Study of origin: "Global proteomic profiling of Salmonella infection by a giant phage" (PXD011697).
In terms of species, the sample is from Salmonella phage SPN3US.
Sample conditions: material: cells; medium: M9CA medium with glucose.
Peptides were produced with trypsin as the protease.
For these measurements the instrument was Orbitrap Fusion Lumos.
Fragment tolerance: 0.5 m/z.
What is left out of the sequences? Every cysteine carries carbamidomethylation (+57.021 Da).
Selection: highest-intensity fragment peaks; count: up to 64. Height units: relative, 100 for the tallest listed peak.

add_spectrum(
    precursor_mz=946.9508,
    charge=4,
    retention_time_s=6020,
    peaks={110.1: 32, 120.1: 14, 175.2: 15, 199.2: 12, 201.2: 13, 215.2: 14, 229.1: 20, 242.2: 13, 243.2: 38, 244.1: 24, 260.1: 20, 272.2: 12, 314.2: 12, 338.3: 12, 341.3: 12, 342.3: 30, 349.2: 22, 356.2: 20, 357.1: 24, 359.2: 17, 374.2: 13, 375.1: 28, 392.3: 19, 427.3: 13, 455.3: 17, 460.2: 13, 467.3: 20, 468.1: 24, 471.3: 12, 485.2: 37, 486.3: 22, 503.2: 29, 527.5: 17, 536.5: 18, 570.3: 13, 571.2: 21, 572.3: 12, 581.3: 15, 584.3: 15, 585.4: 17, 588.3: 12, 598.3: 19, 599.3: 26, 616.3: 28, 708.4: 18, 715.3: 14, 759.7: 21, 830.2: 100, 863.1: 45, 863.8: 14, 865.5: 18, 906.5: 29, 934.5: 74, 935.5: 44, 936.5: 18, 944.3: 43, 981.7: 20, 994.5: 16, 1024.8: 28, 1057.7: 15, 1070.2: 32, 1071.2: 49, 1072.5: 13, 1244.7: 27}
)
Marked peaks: {"y1": 175.2, "y2": 272.2, "y4": 460.2, "y6": 708.4, "y8": 934.5, "y9^2+": 536.5, "y17^2+": 1070.2, "y20^3+": 830.2, "y21^3+": 863.1, "b3": 260.1, "b4": 375.1, "b5": 503.2, "b6": 616.3, "b7": 715.3, "b17^2+": 981.7, "y3-17": 356.2, "b3-18": 242.2, "b4-18": 357.1, "b5-18": 485.2, "b6-18": 598.3, "b6-17": 599.3, "imm. H": 110.1, "imm. F": 120.1, "y8 13C": 935.5}
Putative peptide: SGDDQLVEIIEVPNHPW(diox)FVACQFHPEFTSTPR
ID confidence: favoured
Neutral mass: 3783.774 Da